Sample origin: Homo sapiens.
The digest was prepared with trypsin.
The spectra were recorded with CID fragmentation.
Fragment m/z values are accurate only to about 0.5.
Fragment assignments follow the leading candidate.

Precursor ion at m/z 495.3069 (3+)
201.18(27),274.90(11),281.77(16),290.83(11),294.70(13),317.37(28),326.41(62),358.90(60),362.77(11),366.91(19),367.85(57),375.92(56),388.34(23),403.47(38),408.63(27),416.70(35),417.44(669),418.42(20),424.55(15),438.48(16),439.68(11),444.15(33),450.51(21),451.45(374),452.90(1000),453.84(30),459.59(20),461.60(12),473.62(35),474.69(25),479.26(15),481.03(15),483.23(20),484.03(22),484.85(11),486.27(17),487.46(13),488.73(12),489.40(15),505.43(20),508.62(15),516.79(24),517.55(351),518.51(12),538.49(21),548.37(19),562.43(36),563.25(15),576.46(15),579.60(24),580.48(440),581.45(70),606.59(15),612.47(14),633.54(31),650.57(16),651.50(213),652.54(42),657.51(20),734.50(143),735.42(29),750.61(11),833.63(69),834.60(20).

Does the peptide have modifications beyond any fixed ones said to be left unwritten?
The answer is yes: a TMTpro tag on the N-terminus and a TMTpro tag on K8.

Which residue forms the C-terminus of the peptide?
Lysine, i.e. K.

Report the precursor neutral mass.
Mass (neutral) 1482.899 Da, computed as (m/z − 1.00728) × 3.

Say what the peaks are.
* 326.41 = y3++
* 375.92 = y4++
* 417.44 = b5++
* 451.45 = y1+
* 452.90 = b6++
* 505.43 = b2+
* 517.55 = b7++
* 562.43 = y2-H2O+
* 563.25 = y2-H2O+ M+1
* 580.48 = y2+
* 581.45 = y2+ M+1
* 633.54 = y3-H2O+
* 651.50 = y3+
* 652.54 = y3+ M+1
* 734.50 = b4+
* 735.42 = b4+ M+1
* 833.63 = b5+
* 834.60 = b5+ M+1

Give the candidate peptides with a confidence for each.
[TMTpro]-SITQVAEK[TMTpro]
Probability: 0.99